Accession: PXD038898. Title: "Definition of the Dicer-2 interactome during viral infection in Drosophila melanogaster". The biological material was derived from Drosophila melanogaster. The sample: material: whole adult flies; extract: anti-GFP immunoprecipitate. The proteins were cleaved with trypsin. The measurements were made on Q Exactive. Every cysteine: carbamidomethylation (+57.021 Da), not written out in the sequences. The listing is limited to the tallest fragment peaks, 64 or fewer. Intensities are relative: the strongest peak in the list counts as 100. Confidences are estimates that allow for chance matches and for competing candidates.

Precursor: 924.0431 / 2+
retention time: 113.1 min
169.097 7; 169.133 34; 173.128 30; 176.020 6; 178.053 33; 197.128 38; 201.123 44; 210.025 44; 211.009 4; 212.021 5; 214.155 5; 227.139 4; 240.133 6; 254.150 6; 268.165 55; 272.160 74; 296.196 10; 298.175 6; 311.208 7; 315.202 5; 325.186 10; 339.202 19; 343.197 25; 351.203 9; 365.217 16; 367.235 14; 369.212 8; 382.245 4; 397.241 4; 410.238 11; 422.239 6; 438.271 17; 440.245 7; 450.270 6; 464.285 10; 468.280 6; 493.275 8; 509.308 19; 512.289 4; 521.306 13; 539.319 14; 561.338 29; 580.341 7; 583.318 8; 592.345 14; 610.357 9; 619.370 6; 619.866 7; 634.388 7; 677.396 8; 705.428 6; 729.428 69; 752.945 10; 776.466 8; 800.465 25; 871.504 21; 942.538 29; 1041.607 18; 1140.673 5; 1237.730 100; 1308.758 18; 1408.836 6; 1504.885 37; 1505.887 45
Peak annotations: internal AP at 169.097 | internal PV-CO at 169.133 | a2+ at 173.128 | internal PV at 197.128 | b2+ at 201.123 | internal AAP at 240.133 | b3-H2O+ at 254.150 | internal APV at 268.165 | b3+ at 272.160 | internal PVV at 296.196 | a4+ at 315.202 | b4-H2O+ at 325.186 | internal VAAP at 339.202 | b4+ at 343.197 | y3+ at 365.217 | internal VAPV at 367.235 | b5-H2O+ at 422.239 | internal PVVAA at 438.271 | b5+ at 440.245 | y4+ at 464.285 | internal PVVAAA at 509.308 | internal PAPVF at 512.289 | y11++ at 521.306 | b6+ at 539.319 | y5+ at 561.338 | b7-H2O+ at 592.345 | b7+ at 610.357 | y13++ at 619.370 | y13++ isotope at 619.866 | y7+ at 729.428 | y16++ at 752.945 | y8+ at 800.465 | y9+ at 871.504 | y10+ at 942.538 | y11+ at 1041.607 | y12+ at 1140.673 | y13+ at 1237.730 | y14+ at 1308.758 | y16+ at 1504.885 | y16+ isotope at 1505.887
Peptide call: TVAAPVAPVVAAAPAPVFAK
Match confidence: 0.99
PTMs: none | Calculated monoisotopic mass: 1846.0717 Da | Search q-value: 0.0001 | Precursor neutral mass: 1846.072 Da | Residues the ladder does not order: T1-V2, P14-A15, F18-K20